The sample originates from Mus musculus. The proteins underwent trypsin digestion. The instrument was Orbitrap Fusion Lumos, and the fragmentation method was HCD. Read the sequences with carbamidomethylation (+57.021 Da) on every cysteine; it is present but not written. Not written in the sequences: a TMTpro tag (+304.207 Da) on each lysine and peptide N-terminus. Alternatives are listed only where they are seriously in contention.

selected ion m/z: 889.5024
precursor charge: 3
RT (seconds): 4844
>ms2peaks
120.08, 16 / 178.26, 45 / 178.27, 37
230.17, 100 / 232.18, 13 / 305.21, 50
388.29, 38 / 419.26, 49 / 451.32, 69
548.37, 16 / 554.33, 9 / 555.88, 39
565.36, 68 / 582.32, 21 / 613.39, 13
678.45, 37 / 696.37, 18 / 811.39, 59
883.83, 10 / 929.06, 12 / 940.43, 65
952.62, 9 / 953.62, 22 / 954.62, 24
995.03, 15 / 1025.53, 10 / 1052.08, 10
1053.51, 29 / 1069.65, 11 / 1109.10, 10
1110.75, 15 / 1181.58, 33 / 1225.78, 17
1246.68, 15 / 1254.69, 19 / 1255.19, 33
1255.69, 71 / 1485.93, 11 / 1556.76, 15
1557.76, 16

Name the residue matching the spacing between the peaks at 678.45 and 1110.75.
They sit 432.30 apart, and that matches lysine (K) with a TMTpro tag (residue mass 432.30).

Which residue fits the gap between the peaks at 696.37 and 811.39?
The gap amounts to 115.02; the matching residue is aspartate (D) at residue mass 115.03.

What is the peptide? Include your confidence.
NYNDELQFLDKINK, probability 0.99

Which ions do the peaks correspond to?
y1+ at 451.32, y2+ at 565.36, b5+ at 940.43, b4+ at 811.39, cleaved tag at 305.21, b1+ at 419.26, y4++ at 555.88, y3+ at 678.45, b7+ at 1181.58, b6+ at 1053.51, b2+ at 582.32, b3+ at 696.37, y5+ at 1225.78, b10+ M+1 at 1557.76, imm F at 120.08, b11++ at 995.03, y4+ at 1110.75, b10+ at 1556.76, y5++ at 613.39, y7+ at 1485.93, precursor-NH3+++ at 883.83, a6+ at 1025.53, a2+ at 554.33